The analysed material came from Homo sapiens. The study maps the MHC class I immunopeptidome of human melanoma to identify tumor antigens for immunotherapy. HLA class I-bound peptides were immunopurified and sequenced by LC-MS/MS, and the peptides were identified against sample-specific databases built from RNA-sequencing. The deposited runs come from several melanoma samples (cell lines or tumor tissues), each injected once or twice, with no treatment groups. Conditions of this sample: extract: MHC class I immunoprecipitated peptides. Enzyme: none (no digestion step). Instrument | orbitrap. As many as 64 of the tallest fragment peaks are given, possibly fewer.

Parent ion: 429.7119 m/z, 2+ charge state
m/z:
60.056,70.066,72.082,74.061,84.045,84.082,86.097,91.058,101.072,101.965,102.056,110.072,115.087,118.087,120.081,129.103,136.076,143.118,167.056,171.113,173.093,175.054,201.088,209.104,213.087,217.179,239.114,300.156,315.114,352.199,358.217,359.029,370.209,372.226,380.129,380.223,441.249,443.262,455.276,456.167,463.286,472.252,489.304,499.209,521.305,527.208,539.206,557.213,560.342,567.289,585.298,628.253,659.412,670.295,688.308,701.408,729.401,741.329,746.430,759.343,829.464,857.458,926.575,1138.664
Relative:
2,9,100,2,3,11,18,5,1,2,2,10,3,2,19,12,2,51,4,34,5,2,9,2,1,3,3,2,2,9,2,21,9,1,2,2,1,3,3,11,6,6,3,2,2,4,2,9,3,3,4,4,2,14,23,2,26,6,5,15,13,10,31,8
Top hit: VACGSAHTL
Confidence: 99%
Calculated mass: 857.4065 Da | Bonds covered: 5 of 8 | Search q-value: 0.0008 | From protein: E3 ubiquitin-protein ligase HERC2 (HERC2, O95714) | Species: Homo sapiens | Neutral mass: 857.409 Da | Residues the ladder does not order: G4-S5, H7-L9
Explained peaks: 72.082 (imm. V), 74.061 (imm. T), 86.097 (imm. L/I), 110.072 (imm. H), 143.118 (a(2)), 171.113 (b(2)), 175.054 (int(AC)), 209.104 (int(AH)), 239.114 (int(HT)), 352.199 (y(3)-H2O), 370.209 (y(3)), 441.249 (y(4)), 567.289 (y(6)-H2O), 585.298 (y(6)), 670.295 (y(7)-H2O), 688.308 (y(7)), 741.329 (y(8)-H2O), 759.343 (y(8))
Probably co-isolated: AEVAGSKVV, 2+, precursor 430.25. Ions: 118.087 (y(1)), 201.088 (b(2)), 300.156 (b(3)), 489.304 (y(5)), 560.342 (y(6)), 659.412 (y(7))